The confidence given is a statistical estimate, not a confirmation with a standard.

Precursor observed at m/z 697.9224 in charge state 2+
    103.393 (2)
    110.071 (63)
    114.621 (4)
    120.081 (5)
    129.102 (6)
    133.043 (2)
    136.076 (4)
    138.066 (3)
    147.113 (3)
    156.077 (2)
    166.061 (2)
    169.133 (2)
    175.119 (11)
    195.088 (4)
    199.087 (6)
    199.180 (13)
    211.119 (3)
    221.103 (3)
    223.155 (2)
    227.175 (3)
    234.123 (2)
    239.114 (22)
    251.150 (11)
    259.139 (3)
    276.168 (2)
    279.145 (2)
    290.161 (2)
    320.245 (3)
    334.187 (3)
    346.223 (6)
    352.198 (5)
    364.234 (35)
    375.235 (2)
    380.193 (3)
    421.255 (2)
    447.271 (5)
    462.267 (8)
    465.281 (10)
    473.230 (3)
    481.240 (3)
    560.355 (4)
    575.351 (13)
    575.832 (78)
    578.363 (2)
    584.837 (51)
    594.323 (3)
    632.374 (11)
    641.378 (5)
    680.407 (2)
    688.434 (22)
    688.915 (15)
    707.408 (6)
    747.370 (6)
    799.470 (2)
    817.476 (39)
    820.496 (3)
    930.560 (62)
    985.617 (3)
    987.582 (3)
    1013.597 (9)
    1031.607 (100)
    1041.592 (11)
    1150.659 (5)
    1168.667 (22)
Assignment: ILHTLEIISVTR
Confidence in the match: firm, 99%
Calculated mass: 1393.8293 Da
Error: +0.7 ppm
Intensity explained: 88%
Backbone bonds with an ion: 11 of 11
Source protein: Obscurin (OBSCN, Q5VST9)
Residues the ladder does not order: none
Marked peaks:
110.071	Imm-H
175.119	y1
199.180	a2
211.119	internal HT-CO
221.103	internal HT-H2O
223.155	internal LH-CO
227.175	b2
239.114	internal HT
251.150	internal LH
259.139	y2-NH3
276.168	y2
334.187	internal LHT-H2O
346.223	b3-H2O
352.198	internal LHT
364.234	b3
375.235	y3
447.271	b4-H2O
462.267	y4
465.281	b4
481.240	internal HTLE
560.355	b5-H2O
575.351	y5
575.832	y10-H2O²⁺
578.363	b5
584.837	y10²⁺
632.374	y11-H2O²⁺
641.378	y11²⁺
688.434	y6
688.915	p-H2O²⁺
707.408	b6
799.470	y7-H2O
817.476	y7
820.496	b7
930.560	y8
1013.597	y9-H2O
1031.607	y9
1150.659	y10-H2O
1168.667	y10

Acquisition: Source species: Homo sapiens. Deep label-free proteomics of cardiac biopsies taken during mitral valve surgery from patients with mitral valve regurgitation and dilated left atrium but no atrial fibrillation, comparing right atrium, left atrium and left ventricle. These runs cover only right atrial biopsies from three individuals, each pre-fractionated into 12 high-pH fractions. Recorded for this sample: material: right atrium biopsy; clinical group: mitral valve regurgitation; fraction: 6. Enzyme used for proteolysis: trypsin. For these measurements the instrument was Q Exactive and fragmentation was done by HCD.